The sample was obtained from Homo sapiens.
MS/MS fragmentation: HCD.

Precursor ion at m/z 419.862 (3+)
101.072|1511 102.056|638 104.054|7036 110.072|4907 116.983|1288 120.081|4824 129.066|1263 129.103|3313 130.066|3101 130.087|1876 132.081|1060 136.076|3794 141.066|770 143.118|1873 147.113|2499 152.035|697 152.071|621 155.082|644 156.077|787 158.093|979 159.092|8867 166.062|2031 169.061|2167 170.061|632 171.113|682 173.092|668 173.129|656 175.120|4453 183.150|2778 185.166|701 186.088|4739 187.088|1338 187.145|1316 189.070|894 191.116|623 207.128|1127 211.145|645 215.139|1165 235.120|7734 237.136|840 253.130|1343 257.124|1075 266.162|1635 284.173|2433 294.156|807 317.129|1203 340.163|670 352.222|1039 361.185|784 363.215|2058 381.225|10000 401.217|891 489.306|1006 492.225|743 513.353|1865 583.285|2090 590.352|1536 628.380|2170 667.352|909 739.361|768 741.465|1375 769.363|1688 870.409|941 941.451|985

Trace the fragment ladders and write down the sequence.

The 3+ precursor ion, m/z 419.862, has neutral mass 1256.564 Da.

Series: y; read from: C-terminus; start: water plus a proton (19.018):
y1 147.113: +128.095 = K
y2 284.173: +137.060 = H
y3 381.225: +97.052 = P
y5 583.285: +202.060 = a gap that fits A + M, or D + S (order open)
y6 769.363: +186.078 = W
y7 870.409: +101.046 = T
y8 941.451: +71.042 = A
From the last y ion to the intact peptide (MH+): 316.12 = a gap that fits C(+57.02) + R (order open)

b series, N-terminal end first, starting from the mass of a proton (1.007):
b2 189.070: +188.063 = a gap that fits G + M, or S + T (order open)
b3 317.129: +128.059 = Q

That gives <188.063>QATW<202.060>PHK; these steps do not settle the rest.

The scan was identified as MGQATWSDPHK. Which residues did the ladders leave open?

188.063 Da is MG, whose residues add up to 188.062.
202.060 Da is SD, whose residues add up to 202.059.
The peptide's calculated mass is 1256.561 Da.

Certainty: 99%
Peak identities:
381.225,y3
159.092,imm W
104.054,imm M
110.072,imm H
129.103,y1-H2O
147.113,y1
284.173,y2
583.285,y5
363.215,y3-H2O
130.087,y1-NH3
769.363,y6
266.162,y2-H2O
101.072,imm Q
317.129,b3
257.124,internal GQA
941.451,y8
870.409,y7
189.070,b2
191.116,y3++